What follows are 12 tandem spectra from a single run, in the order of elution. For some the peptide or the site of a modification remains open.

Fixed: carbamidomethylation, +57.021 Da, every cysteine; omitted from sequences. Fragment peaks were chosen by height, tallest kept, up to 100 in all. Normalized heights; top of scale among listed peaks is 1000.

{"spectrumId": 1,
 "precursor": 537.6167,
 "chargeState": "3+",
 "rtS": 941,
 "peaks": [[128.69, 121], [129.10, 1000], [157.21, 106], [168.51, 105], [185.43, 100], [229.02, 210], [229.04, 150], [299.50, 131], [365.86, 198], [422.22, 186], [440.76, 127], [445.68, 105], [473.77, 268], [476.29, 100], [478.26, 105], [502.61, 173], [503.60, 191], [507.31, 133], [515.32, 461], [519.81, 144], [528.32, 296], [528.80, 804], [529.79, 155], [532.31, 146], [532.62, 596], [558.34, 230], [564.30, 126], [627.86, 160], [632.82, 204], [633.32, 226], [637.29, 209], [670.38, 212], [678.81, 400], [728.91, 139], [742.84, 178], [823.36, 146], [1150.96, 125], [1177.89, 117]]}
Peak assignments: none
Candidate sequences: unidentified

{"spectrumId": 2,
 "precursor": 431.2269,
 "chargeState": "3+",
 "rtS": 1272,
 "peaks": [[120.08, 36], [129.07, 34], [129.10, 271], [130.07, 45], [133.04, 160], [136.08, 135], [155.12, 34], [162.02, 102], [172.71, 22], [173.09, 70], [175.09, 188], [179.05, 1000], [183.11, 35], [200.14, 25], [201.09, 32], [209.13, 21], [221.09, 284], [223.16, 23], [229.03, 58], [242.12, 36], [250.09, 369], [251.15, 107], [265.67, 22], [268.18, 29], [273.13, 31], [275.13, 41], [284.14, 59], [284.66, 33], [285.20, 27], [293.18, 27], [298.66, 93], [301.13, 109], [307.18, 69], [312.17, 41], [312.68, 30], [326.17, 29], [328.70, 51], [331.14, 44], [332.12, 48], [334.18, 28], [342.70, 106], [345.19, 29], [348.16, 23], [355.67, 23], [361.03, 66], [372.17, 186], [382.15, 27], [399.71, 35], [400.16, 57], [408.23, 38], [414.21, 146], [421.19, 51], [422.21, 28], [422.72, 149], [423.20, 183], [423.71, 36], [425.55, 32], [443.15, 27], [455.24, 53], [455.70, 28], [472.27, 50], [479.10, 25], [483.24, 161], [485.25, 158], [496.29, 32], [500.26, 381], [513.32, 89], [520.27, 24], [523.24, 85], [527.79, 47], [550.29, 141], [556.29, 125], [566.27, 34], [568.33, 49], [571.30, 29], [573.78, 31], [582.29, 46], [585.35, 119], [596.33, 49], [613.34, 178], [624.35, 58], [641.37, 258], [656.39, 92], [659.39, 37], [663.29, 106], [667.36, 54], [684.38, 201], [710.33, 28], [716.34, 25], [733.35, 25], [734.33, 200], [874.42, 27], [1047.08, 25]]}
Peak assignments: none
Candidate sequences: unassigned

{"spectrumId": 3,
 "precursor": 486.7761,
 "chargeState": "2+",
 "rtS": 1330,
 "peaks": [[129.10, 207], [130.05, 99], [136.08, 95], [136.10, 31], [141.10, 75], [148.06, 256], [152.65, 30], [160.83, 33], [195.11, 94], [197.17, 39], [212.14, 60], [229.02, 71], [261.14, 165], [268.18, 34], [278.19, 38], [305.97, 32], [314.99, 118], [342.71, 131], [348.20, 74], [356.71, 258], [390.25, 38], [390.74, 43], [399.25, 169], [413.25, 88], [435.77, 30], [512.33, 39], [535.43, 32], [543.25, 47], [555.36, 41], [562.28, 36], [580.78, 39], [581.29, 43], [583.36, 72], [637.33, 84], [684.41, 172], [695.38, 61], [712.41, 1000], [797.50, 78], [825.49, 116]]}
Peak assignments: y1 +E at 148.06, y2 +L at 261.14, b4 at 512.33, b5 +A at 583.36, b6 +E at 712.41, b6 2+ at 356.71, b7 +L at 825.49, b7 2+ at 413.25, y1-H2O at 130.05, b6-NH3 at 695.38, b6-NH3 2+ at 348.20, a6 at 684.41, a7 at 797.50
Candidate sequences:
1. QRKVAELE	possible, 55%
2. KRINAEIE	unlikely, 20%
The evidence is split between these peptides.

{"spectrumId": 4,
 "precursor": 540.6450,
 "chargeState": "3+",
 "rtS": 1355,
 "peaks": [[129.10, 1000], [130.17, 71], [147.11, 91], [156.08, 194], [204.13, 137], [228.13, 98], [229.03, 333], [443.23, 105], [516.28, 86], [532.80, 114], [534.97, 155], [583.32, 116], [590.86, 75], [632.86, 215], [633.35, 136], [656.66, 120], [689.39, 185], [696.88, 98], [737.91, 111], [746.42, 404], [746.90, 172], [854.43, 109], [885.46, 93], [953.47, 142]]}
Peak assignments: y2 +KG at 204.13, y11 2+ at 632.86, b5 at 633.35, b6 +L at 746.42, y13-NH3 2+ at 737.91, precursor-NH3 3+ at 534.97
Candidate sequences:
1. KQVYNLTVRAKDKG	probable, 90%
2. KNIVTPRTPPPSQGK	unlikely, 5%
The evidence is split between these peptides.

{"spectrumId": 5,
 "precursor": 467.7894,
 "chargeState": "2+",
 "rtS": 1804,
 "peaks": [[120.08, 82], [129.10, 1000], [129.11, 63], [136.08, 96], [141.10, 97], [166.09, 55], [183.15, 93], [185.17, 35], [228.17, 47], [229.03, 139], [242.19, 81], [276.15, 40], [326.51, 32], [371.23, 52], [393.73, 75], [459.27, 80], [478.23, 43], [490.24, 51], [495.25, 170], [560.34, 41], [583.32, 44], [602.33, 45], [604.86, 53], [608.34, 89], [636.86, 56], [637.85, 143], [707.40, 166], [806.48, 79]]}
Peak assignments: y1 +F at 166.09, y4 +KSN at 495.25, y5 +I at 608.34, y6 +V at 707.40, y7 +V at 806.48, b2 +KV at 228.17, y4-NH3 at 478.23, precursor-NH3 2+ at 459.27, immonium F at 120.08
Candidate sequences:
1. KVVIKSNF	confident, 98%

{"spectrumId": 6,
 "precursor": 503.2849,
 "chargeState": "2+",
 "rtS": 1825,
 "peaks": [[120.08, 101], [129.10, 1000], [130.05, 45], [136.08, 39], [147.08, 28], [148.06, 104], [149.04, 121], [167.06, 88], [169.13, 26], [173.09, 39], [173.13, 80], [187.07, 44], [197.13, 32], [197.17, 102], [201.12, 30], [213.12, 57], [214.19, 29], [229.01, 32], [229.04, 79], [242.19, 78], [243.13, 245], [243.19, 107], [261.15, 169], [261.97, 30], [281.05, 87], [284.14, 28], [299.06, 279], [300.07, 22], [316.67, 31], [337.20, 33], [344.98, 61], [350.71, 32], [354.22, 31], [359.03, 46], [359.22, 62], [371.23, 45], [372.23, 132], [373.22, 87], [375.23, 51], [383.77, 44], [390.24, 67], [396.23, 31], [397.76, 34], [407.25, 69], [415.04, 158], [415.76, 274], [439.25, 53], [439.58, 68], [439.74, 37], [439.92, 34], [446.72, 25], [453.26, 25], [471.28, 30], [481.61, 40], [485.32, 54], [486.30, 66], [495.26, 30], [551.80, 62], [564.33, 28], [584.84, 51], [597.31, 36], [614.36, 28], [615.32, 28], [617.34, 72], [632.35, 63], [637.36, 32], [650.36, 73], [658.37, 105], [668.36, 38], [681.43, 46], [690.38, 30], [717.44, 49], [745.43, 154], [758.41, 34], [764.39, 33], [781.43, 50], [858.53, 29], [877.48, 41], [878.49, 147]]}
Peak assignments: y1 +E at 148.06, y2 +L at 261.15, y6 at 764.39, y7 +I at 877.48, b2 +KI at 242.19, b5 +M[Oxidation]KD at 632.35, b5 2+ at 316.67, b6 +I at 745.43, b6 2+ at 373.22, y1-H2O at 130.05, y2-H2O at 243.13, b5-NH3 at 615.32, b6-CH4SO at 681.43, a2 at 214.19
Candidate sequences:
1. KIM[Oxidation]KDILE	probable, 95%

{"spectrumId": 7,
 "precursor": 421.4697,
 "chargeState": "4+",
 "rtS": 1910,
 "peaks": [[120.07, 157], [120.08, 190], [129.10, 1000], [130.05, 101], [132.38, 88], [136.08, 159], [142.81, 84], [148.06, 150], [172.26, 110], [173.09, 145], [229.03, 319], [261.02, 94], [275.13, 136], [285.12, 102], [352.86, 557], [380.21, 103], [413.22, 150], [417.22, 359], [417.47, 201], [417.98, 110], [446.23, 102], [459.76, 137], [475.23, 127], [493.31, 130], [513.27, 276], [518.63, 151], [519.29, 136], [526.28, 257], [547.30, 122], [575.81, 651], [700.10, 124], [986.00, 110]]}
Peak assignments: none
Candidate sequences: unassigned

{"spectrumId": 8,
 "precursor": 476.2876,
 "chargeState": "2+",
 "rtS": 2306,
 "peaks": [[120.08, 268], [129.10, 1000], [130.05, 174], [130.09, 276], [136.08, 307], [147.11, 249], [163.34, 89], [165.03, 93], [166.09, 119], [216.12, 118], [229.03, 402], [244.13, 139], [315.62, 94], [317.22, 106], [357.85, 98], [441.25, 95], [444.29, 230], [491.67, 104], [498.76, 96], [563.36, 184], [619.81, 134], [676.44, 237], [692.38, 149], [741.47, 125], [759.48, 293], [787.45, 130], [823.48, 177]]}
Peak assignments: y1 +K at 147.11, y3 +GI at 317.22, y5 +FV at 563.36, y6 +I at 676.44, y7 +M[Oxidation] at 823.48, b6 at 692.38, y1-H2O at 129.10, y1-NH3 at 130.09, y7-CH4SO at 759.48, b7-CH4SO at 741.47, b7-H2O at 787.45, precursor-CH4SO 2+ at 444.29, immonium F at 120.08
Candidate sequences:
1. KM[Oxidation]IFVGIK	confident, 99%

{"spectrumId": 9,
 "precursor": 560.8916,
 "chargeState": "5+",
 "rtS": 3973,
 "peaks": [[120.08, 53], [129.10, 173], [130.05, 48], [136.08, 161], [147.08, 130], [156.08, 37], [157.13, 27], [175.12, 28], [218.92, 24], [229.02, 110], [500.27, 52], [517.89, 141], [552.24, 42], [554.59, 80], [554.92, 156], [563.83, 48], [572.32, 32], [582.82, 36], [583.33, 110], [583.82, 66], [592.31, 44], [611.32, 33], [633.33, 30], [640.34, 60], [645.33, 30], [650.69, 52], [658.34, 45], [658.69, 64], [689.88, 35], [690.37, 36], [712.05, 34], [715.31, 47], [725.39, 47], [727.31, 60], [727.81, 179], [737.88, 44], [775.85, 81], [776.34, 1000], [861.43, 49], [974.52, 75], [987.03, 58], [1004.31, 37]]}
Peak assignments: y5 at 552.24, y6 +Y at 715.31, b2 2+ +KK at 129.10, b4 +QD at 500.27, b15 3+ at 572.32, b17 2+ +EE at 987.03, immonium Y at 136.08
Candidate sequences:
1. KKQDPPVTHDLRVSLEEIYSGCTK	probable, 90%

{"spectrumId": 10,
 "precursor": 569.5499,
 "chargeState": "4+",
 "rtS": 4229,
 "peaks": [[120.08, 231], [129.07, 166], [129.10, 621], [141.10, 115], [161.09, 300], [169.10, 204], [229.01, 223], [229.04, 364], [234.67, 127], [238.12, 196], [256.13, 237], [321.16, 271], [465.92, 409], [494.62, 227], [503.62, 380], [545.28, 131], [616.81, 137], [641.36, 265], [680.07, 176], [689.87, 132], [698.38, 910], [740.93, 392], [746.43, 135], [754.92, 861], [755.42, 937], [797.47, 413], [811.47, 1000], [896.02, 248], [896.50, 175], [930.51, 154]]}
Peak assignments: none
Candidate sequences: unknown

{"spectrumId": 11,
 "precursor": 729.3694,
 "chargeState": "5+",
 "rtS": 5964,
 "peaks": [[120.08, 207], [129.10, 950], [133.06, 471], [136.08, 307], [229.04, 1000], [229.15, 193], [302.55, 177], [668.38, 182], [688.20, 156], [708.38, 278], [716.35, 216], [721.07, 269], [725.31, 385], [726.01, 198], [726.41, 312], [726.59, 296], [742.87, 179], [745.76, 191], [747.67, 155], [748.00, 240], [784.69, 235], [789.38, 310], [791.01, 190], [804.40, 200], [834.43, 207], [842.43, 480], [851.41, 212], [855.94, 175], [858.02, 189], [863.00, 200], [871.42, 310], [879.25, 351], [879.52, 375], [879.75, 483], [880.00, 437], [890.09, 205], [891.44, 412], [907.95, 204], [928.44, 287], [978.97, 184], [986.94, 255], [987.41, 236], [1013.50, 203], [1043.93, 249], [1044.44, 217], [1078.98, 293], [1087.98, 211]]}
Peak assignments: none
Candidate sequences: not identified

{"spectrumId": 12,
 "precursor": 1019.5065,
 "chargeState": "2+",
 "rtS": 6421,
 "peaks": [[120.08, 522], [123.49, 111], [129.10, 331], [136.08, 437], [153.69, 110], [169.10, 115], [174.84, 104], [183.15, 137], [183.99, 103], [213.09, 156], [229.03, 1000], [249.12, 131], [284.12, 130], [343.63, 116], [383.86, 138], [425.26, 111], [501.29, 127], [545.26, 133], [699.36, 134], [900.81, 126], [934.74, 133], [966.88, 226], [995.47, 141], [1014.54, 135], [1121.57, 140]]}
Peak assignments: none
Candidate sequences: unknown

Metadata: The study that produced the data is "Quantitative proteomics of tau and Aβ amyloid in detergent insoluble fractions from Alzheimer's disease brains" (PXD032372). The sample was taken from Homo sapiens. Digestion was done with Lys-N. Data were collected with HCD fragmentation on Orbitrap Eclipse.